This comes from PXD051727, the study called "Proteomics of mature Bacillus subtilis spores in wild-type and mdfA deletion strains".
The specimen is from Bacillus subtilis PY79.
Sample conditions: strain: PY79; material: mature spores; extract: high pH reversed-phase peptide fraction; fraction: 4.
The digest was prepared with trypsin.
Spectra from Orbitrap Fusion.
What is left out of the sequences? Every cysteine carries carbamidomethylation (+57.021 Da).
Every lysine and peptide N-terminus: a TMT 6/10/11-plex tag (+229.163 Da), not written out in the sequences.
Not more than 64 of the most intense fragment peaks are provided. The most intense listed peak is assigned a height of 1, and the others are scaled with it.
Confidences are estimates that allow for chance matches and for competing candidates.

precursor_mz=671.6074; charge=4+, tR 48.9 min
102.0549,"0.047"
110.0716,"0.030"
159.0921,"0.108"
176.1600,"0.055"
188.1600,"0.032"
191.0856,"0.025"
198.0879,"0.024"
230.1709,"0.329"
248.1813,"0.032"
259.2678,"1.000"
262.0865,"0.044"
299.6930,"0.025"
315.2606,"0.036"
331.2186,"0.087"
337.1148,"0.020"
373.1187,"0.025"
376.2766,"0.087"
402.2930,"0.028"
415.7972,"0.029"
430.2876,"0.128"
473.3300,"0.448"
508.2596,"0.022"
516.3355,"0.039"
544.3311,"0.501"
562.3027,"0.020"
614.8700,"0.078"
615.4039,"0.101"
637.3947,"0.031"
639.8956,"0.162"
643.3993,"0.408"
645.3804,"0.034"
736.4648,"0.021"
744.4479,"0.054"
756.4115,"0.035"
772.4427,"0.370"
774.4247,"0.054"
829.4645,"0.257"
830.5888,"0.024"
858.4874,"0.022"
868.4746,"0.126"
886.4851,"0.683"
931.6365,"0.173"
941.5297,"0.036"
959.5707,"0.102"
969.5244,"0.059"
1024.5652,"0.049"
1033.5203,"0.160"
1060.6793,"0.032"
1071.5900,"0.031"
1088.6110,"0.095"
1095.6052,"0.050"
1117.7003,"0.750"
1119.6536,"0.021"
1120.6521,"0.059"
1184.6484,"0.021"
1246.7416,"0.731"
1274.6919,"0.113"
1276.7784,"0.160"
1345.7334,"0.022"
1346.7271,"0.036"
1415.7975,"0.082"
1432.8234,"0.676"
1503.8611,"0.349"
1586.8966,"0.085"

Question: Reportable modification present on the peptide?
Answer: Yes. What should be reported: oxidation on M8 and oxidation on M9.

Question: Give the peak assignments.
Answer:
ion	m/z
y(1)	376.28
y(2)	473.33
y(3)	830.59
y(3)^2	415.80
y(4)	931.64
y(5)	1060.68
y(6)	1117.70
y(7)	1246.74
y(8)	1432.82
y(9)	1503.86
b(1)	331.22
b(2)	430.29
b(3)	544.33
b(4)	643.40
b(5)	772.44
b(6)	829.46
b(7)	886.49
b(8)	1033.52
y(7)-H2O^2	614.87
y(8)-NH3	1415.80
y(10)-CH4SO	1586.90
b(7)-H2O	868.47
b(8)-CH4SO	969.52
a(2)	402.29
a(3)	516.34
a(4)	615.40
a(5)	744.45
a(7)	858.49
int GGM(+15.99)	262.09
int GETK	645.38
imm E	102.05
imm W	159.09
tag ion	230.17

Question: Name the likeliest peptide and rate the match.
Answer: TVNVEGGM(+15.99)M(+15.99)AWEGETKPK (prob. 0.99)

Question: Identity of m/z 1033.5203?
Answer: m/z 1033.5203, ion b(8), the first 8 residues (TVNVEGGM), charge 1+.

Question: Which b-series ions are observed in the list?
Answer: b1, b2, b3, b4, b5, b6, b7 and b8.

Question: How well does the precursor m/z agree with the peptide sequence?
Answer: The theoretical value, m/z 671.6064, yields a relative error of +1.5 ppm.

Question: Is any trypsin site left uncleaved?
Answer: Zero missed sites.